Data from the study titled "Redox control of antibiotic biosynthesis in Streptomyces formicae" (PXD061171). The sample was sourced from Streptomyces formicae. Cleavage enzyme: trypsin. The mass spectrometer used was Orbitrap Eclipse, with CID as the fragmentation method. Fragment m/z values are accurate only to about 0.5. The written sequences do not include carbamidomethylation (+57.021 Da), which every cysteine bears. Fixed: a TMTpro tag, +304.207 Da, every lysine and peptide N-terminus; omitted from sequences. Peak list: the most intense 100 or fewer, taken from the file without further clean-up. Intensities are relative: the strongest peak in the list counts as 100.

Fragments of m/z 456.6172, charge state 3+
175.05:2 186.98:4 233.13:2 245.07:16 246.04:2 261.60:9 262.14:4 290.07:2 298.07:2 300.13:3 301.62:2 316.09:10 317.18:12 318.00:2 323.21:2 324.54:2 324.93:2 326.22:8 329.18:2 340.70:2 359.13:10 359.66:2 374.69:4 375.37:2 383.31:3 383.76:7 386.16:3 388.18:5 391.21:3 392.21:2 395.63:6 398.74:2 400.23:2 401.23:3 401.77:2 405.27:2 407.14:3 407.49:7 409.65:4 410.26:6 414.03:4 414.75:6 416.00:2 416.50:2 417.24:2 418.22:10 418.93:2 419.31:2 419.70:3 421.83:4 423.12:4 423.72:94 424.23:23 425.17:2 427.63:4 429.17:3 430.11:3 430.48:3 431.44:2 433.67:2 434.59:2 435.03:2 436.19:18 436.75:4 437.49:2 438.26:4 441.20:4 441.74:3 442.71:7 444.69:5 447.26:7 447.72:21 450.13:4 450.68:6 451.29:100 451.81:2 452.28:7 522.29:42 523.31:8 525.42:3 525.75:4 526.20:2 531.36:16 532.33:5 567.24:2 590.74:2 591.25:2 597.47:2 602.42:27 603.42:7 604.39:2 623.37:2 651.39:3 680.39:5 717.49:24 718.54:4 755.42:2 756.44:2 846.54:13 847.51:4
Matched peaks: 451.29 is y1 +K | 522.29 is y2 +A | 261.60 is y2 2+ | 651.39 is y3 +E | 418.22 is b1 +I | 531.36 is b2 +L | 602.42 is b3 +A | 717.49 is b4 +D | 359.13 is b4 2+ | 846.54 is b5 +E | 423.72 is b5 2+ | 523.31 is y2 isotope | 532.33 is b2 isotope | 603.42 is b3 isotope | 718.54 is b4 isotope | 847.51 is b5 isotope
Best candidate: ILADEAK (0.99)
Modified residues: only the fixed ones; Elemental formula: C49[13C]14H108N10[15N]4O18; Theoretical neutral mass: 1366.8317 Da; Precursor error: -1.4 ppm; Matched intensity: 52%; Source protein: Glutamine synthetase (KY5_2206, A0A291Q710); Protein's organism: Streptomyces formicae; Measured neutral mass: 1366.830 Da; Order taken from the database: none